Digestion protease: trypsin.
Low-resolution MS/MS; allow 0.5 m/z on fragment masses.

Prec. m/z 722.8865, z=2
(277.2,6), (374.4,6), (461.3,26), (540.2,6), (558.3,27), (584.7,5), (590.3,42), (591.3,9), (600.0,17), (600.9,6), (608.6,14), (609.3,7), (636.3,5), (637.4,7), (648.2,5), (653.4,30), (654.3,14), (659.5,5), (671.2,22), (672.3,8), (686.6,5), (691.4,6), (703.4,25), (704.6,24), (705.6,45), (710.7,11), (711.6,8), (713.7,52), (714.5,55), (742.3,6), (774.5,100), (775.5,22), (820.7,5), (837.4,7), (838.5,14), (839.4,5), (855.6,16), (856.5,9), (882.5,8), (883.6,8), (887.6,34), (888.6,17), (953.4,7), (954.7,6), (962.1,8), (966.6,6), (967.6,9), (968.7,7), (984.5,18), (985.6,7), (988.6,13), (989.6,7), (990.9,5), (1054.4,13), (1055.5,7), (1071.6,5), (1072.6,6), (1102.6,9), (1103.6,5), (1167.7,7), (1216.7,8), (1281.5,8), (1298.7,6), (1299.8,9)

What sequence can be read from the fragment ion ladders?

The uncharged mass of the precursor at m/z 722.8865 (2+) is 1443.758 Da.

y series, reading in from the C-terminus, initial value water plus a proton (19.018):
y(n) 461.3: +442.3 = unidentified residues
y(n) 590.3: +129.0 = E
y(n) 703.4: +113.1 = L/I
y(n) 774.5: +71.1 = A
y(n) 887.6: +113.1 = L/I
y(n) 988.6: +101.0 = T
y(n) 1102.6: +114.0 = N
y(n) 1216.7: +114.1 = N
Last y -> MH+ (whole peptide): 228.1 = a gap consistent with D + L/I, or E + V, or M + P, or N + N

b series | from N-terminus | start H+ (1.007):
b(n) 558.3: +557.3 = unidentified residues
b(n) 742.3: +184.0 = a gap consistent with A + L/I, or P + S
b(n) 855.6: +113.3 = L/I
b(n) 984.5: +128.9 = E
b(n) 1071.6: +87.1 = S
b(n) 1298.7: +227.1 = a gap consistent with A + R, or K/Q + V, or L/I + N
From: last b ion; to: whole peptide (MH+ - H2O); difference: 128.1 = K/Q

From these steps alone: [228.1 Da]NNTLALES[227.1 Da](K/Q). I and L are not distinguished.

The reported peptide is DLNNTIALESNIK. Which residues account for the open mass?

Gap 228.1 -> DL (228.111)
Gap 227.1 -> NI (227.127)
Calculated mass 1443.757 Da; observed 1443.758 Da.

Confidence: near certain
Peak identities:
  461.3 y4
  540.2 b5-H2O
  558.3 b5
  590.3 y5
  591.3 y5 iso1
  600.0 y11-H2O(2+)
  653.4 b6-H2O
  703.4 y6
  713.7 precursor-H2O(2+)
  742.3 b7
  774.5 y7
  775.5 y7 iso1
  837.4 b8-H2O
  838.5 b8-NH3
  839.4 b8-NH3 iso1
  855.6 b8
  856.5 b8 iso1
  887.6 y8
  888.6 y8 iso1
  966.6 b9-H2O
  984.5 b9
  985.6 b9 iso1
  988.6 y9
  989.6 y9 iso1
  1054.4 b10-NH3
  1055.5 b10-NH3 iso1
  1071.6 b10
  1102.6 y10
  1103.6 y10 iso1
  1167.7 b11-H2O
  1216.7 y11
  1298.7 b12